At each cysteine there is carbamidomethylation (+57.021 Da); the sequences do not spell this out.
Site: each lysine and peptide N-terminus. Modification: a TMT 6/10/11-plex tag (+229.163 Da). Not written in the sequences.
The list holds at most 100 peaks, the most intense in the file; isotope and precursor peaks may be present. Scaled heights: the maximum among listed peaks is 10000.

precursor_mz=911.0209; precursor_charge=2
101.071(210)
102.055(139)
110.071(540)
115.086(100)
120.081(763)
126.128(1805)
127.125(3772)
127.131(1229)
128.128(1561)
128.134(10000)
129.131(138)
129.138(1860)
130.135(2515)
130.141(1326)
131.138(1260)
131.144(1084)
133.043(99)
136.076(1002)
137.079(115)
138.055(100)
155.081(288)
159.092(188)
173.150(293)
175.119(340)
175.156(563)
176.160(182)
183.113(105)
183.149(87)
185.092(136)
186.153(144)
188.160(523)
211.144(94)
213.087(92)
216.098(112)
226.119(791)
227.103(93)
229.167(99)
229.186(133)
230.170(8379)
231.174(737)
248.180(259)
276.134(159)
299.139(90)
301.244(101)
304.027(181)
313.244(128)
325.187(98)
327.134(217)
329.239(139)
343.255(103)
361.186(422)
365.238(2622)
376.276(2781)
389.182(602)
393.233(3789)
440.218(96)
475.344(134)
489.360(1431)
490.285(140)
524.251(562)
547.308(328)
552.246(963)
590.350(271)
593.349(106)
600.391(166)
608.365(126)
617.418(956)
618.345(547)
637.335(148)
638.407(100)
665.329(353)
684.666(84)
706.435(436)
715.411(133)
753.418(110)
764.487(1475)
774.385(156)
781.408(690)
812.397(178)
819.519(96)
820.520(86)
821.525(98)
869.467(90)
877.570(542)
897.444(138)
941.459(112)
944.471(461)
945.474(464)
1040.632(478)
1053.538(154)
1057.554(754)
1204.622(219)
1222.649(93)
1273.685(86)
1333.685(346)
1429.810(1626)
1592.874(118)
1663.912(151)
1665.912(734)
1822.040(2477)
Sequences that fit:
1. YPGAYYIFQIK: 99%
Calculated mass: 1820.0278 Da; Intensity explained: 81%; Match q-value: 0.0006; Source protein: Fibulin-5 (FBLN5, Q9UBX5); Residues: 374-384; Species: Homo sapiens
Matched peaks:
101.071	immonium Q
120.081	immonium F
126.128	reporter
127.125	reporter
127.131	reporter
128.128	reporter
128.134	reporter
129.131	reporter
129.138	reporter
130.135	reporter
130.141	reporter
131.138	reporter
131.144	reporter
136.076	immonium Y
137.079	immonium Y 13C
155.081	int. PG
226.119	int. PGA
230.170	cleaved tag
231.174	cleaved tag 13C
276.134	int. FQ
299.139	int. YY-CO
327.134	int. YY
365.238	a1
376.276	y1
389.182	int. PGAY
393.233	b1
440.218	int. YYI
489.360	y2
490.285	b2
547.308	b3
552.246	int. PGAYY
590.350	a4
600.391	y3-NH3
617.418	y3
618.345	b4
665.329	int. PGAYYI
753.418	a5
764.487	y4
781.408	b5
877.570	y5
944.471	b6
945.474	b6 13C
1040.632	y6
1057.554	b7
1204.622	b8

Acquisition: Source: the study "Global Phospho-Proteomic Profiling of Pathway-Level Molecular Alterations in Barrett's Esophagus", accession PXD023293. The sample derives from Homo sapiens. Biopsies lysed in 8 M urea, homogenized, reduced/alkylated, trypsin digested, TMT-11plex labelled and pooled; offline reverse-phase fractionation (discovery cohort); TiO2 phosphopeptide enrichment; Easy nLC 1200 nanoflow LC on Q Exactive HF-X, HCD; MaxQuant search. The digestion used trypsin. The mass spectrometer used for acquisition was Q Exactive HF-X. Charge deconvolution was applied to those fragments whose charge was readable.